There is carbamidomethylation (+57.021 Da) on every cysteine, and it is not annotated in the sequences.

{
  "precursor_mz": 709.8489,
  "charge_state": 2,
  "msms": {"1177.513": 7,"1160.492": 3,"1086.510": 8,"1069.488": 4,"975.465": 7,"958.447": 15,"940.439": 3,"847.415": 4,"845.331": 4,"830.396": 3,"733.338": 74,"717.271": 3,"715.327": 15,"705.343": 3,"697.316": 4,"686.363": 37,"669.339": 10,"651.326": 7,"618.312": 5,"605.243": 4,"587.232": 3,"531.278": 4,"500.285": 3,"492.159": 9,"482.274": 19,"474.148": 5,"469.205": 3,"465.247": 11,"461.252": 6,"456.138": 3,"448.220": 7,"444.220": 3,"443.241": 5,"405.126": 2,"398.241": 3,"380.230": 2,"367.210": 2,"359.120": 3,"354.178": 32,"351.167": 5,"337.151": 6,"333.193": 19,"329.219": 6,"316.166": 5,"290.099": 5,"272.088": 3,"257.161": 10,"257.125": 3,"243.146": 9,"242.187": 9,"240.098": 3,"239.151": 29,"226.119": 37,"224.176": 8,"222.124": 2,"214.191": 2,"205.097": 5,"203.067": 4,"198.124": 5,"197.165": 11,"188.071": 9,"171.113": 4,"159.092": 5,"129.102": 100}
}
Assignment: KLSDSSDPQQKW
Estimated confidence: confident, 99%
Other candidates: n/a
Chemical formula: C61H95N17O22
Calculated monoisotopic mass: 1417.6838 Da
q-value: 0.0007
Protein match: Evolutionarily conserved signaling intermediate in Toll pathway, mitochondrial (CELE_Y17G9B.5, Q9N580)
Ions assigned: y1 at 205.097 | y2 at 333.193 | y3 at 461.252 | y5 at 686.363 | y10 at 1177.513 | b2 at 242.187 | b3 at 329.219 | b5 at 531.278 | b6 at 618.312 | b7 at 733.338 | b8 at 830.396 | b9 at 958.447 | b10 at 1086.510 | y2-NH3 at 316.166 | y3-H2O at 443.241 | y5-NH3 at 669.339 | y10-NH3 at 1160.492 | b2-H2O at 224.176 | b7-H2O at 715.327 | b9-H2O at 940.439 | b10-NH3 at 1069.488 | a2 at 214.191 | a7 at 705.343 | internal PQ-CO at 198.124 | internal SD at 203.067 | internal PQ at 226.119 | internal QQ at 257.125 | internal QK at 257.161 | internal SDS-H2O at 272.088 | internal SDS at 290.099 | internal PQQ at 354.178 | internal DSSD at 405.126 | internal DPQQ at 469.205 | internal PQQK at 482.274 | imm W at 159.092

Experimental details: Sample species: Caenorhabditis elegans. Sample conditions: strain: syp-4::ha(ie29); gfp::cosa-1(meIs8); genotype: HA-tagged SYP-4, GFP-tagged COSA-1; material: meiotic nuclei from germline; time: young adult (48 hours after L1); medium: peptone-enriched nematode growth medium with E. coli OP50; treatment: bait: anti-HA antibody (SYP-4::HA); extract: anti-HA immunoprecipitation, in-gel digestion. Protease used: chymotrypsin.